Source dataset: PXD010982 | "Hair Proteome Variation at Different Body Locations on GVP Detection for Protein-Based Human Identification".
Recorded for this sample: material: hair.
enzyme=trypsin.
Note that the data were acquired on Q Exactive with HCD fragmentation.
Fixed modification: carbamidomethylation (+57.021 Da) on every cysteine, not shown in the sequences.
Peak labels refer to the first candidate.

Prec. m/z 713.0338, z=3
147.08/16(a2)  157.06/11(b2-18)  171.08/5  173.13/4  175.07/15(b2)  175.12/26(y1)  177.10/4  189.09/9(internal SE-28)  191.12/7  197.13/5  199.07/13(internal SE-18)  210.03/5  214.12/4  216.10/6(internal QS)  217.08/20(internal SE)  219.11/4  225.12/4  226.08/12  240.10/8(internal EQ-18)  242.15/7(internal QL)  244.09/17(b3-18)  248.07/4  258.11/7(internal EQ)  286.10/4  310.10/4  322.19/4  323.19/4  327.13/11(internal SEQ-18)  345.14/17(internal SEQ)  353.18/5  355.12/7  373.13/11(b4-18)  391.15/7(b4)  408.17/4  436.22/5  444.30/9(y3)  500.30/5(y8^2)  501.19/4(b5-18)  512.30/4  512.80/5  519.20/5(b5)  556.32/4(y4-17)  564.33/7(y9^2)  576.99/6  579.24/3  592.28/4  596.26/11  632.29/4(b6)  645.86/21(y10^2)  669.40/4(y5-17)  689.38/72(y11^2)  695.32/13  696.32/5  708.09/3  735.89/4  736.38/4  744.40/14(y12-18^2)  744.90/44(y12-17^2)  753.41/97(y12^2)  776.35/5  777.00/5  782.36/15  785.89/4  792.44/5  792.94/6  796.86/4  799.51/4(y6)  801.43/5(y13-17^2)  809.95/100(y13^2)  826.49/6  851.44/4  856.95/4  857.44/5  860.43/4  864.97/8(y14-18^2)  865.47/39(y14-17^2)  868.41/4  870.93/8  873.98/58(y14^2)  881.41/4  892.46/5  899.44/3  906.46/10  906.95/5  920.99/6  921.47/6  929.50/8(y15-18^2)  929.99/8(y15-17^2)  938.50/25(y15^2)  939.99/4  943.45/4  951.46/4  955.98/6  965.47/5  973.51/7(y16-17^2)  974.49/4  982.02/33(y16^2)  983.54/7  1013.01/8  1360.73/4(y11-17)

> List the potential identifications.
SSSEQLQSYQAEIIELRR
P(correct): 0.99

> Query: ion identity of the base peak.
m/z 809.95 represents y13^2, namely the last 13 residues (LQSYQAEIIELRR), charge 2+.

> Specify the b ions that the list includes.
b2, b4, b5 and b6.